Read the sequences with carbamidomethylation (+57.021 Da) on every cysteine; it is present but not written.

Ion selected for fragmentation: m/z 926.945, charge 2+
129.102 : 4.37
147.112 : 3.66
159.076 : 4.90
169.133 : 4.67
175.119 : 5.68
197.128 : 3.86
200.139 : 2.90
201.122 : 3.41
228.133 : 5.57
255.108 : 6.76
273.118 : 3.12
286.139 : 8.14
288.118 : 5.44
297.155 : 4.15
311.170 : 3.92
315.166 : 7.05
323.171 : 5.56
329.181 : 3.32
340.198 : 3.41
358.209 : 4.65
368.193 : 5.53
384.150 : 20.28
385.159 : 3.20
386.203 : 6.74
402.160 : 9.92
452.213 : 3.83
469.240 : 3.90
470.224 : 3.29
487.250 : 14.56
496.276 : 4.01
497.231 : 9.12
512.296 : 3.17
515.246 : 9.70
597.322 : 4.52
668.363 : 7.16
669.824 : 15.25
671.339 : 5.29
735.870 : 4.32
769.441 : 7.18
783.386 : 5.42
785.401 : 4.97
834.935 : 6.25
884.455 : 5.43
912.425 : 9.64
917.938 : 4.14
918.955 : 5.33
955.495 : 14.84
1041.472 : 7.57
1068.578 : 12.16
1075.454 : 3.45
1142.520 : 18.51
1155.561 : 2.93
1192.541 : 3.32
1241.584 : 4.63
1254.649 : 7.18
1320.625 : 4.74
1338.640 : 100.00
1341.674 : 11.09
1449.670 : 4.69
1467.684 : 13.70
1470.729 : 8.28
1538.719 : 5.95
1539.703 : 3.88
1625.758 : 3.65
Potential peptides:
1. GGISAEPVTEEDATSYVK (confidence 99%)
Chemical formula: C79H125N19O32
Theoretical neutral mass: 1851.8738 Da
Observed mass: 1851.875 Da
Stretches of unproven order: G1-I3, S15-V17
Peak labels:
y(1)-H2O: 129.10
y(1): 147.11
internal-SA: 159.08
internal-PV-CO: 169.13
internal-PV: 197.13
a(3): 200.14
internal-IS: 201.12
b(3): 228.13
internal-SAE: 288.12
b(4)-H2O: 297.16
b(4): 315.17
internal-GISA: 329.18
a(5): 358.21
b(5)-H2O: 368.19
b(5): 386.20
a(6): 487.25
y(4): 496.28
b(6)-H2O: 497.23
b(6): 515.25
y(5): 597.32
y(6): 668.36
y(12)++: 669.82
y(7): 783.39
y(8): 912.43
p-H2O++: 917.94
y(9): 1041.47
y(10): 1142.52
y(11): 1241.58
y(12)-H2O: 1320.63
y(12): 1338.64
y(13)-H2O: 1449.67
y(13): 1467.68
y(14): 1538.72
y(15): 1625.76

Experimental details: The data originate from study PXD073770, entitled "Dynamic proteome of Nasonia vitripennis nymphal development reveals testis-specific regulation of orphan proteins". Sampled organism(s): Nasonia vitripennis. Proteins were proteolysed with trypsin. Acquisition was done on Q Exactive HF.